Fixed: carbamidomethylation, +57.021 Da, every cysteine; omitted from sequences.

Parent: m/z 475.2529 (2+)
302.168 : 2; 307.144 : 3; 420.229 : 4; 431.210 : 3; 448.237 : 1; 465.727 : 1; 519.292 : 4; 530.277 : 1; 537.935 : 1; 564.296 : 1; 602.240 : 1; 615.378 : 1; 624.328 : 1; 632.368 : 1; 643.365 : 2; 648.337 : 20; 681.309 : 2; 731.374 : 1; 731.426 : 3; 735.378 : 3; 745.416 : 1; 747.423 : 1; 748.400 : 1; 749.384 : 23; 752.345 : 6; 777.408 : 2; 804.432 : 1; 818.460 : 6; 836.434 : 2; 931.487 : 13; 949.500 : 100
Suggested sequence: K(+72.02)TEVLCK
Estimated probability: 75%
Other candidates: none
Neutral mass: 948.491 Da
Peak identities: 302.168 = b2, 307.144 = y2, 420.229 = y3, 431.210 = b3, 519.292 = y4, 530.277 = b4, 643.365 = b5, 648.337 = y5, 731.374 = y6-18, 749.384 = y6, 949.500 = prec

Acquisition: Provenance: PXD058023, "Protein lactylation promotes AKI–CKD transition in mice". Sample source (organism): Mus musculus. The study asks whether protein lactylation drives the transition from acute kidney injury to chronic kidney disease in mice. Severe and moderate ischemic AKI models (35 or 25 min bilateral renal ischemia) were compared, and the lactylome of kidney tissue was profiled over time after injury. Sample conditions: material: kidney. The digest was prepared with trypsin. The data come from timsTOF Pro. Where isotope peaks gave a fragment's charge, it was converted to its singly charged m/z.